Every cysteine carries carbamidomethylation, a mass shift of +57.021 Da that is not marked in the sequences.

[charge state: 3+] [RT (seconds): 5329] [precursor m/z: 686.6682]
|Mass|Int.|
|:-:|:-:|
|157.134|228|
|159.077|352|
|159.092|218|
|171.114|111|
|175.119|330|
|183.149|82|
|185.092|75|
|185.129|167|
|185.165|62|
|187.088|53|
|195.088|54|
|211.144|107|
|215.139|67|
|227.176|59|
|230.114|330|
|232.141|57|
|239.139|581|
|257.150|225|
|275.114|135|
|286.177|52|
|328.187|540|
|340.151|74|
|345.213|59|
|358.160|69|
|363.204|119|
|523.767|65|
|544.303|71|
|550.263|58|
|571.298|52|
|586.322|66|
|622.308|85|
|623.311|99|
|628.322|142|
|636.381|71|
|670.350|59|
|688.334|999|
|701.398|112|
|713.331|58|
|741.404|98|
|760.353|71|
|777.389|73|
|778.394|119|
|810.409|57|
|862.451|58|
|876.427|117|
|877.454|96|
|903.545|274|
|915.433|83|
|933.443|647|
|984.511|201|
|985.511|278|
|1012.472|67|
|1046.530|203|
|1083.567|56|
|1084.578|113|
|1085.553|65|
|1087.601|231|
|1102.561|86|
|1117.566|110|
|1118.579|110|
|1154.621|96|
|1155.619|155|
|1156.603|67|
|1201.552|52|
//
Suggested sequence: TGAMNSGDGIAVGWLGHAS[Dehydrated]FK
Assignment confidence: 0.35
Other contenders: none in contention
Assignments:
363.204 y(3)
571.298 y(5)
628.322 y(6)
741.404 y(7)
984.511 y(9)
1083.567 y(10)
1154.621 y(11)
159.077 b(2)
230.114 b(3)
159.092 Imm-W

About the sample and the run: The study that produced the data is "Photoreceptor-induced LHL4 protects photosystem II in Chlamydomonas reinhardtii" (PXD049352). The biological material was derived from Chlamydomonas reinhardtii. Proteins were subjected to digestion with trypsin. Acquisition instrument: Orbitrap Exploris 480.